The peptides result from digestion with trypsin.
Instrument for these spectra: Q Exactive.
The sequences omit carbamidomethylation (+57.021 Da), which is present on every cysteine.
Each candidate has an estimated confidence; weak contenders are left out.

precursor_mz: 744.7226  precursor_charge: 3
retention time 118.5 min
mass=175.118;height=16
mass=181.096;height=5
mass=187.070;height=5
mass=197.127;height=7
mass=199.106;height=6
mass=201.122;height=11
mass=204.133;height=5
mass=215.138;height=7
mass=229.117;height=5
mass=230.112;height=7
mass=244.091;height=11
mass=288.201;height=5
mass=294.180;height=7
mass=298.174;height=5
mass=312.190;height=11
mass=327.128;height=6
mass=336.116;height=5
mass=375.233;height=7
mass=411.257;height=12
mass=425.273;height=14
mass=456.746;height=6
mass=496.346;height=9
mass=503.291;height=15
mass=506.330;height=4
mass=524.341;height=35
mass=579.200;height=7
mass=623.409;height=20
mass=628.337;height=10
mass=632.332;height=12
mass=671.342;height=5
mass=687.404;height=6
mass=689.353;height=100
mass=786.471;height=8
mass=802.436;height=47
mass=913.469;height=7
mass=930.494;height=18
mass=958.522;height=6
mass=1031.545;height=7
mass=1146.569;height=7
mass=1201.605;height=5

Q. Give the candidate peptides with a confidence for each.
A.
1) VPTLIVYGDQDTQLGEQSLR - 0.99

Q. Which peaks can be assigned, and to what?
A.
175.118: y1
288.201: y2
375.233: y3
503.291: y4
632.332: y5
689.353: y6
802.436: y7
930.494: y8
1031.545: y9
1146.569: y10
197.127: b2
298.174: b3
411.257: b4
524.341: b5
623.409: b6
786.471: b7
958.522: b9
1201.605: b11
671.342: y6-H2O
913.469: y8-NH3
456.746: y8-H2O++
506.330: b5-H2O
496.346: a5
181.096: int PT-H2O
187.070: int GE
199.106: int PT
201.122: int SL
215.138: int TL
230.112: int TQ
244.091: int DQ
294.180: int PTL-H2O
312.190: int PTL
336.116: int YGD
425.273: int PTLI
687.404: int PTLIVY